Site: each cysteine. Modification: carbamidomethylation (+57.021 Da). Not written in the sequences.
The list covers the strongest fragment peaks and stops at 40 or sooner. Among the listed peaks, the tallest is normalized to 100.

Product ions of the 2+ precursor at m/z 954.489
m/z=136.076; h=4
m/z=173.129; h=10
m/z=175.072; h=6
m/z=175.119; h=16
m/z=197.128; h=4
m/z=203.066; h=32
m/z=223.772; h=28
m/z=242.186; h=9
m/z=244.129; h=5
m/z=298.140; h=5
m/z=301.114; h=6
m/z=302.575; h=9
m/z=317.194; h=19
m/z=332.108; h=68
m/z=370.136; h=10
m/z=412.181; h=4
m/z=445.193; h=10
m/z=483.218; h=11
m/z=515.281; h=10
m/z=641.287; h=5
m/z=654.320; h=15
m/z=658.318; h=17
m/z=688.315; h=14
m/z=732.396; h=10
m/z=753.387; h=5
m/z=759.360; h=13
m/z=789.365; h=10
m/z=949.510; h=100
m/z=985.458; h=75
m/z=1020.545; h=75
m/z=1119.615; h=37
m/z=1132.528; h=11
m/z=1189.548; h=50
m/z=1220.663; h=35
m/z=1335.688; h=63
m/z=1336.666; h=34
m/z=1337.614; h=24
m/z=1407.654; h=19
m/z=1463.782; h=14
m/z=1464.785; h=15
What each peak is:
949.510	y9+
1020.545	y10+
332.108	b3+
1335.688	y13+
1119.615	y11+
1220.663	y12+
203.066	b2+
175.119	y1+
654.320	y6+
1464.785	y14+ M+1
1463.782	y14+
688.315	b6+
445.193	b4+
732.396	y14++
789.365	b7+
242.186	internal IK
175.072	a2+
753.387	y7+
244.129	internal KD
197.128	internal PV
Possible peptides:
  SDEIKDTVAPVVASFSSR - secure
Elemental formula: C82H134N22O30; Monoisotopic mass: 1906.9636 Da; Share of listed intensity explained: 60%; Backbone bonds with an ion: 11 of 17; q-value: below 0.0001; From protein: Cucumisin (KK1_046791, A0A151QQD5); Taxon: Cajanus cajan; Precursor neutral mass: 1906.963 Da
Another precursor seems to contribute: SIDGGAAFGFPETPEDAAR [z=2] - y3+ 317.194, y6+ 658.318, y7+ 759.360, y9+ 985.458, y10+ 1132.528, y11+ 1189.548, y13+ 1407.654

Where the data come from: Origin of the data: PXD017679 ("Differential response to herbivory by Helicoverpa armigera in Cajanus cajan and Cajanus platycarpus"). Sample species: Cajanus cajan. Recorded for this sample: material: leaf. The peptides come from proteins digested with trypsin. The instrument used was Q Exactive HF.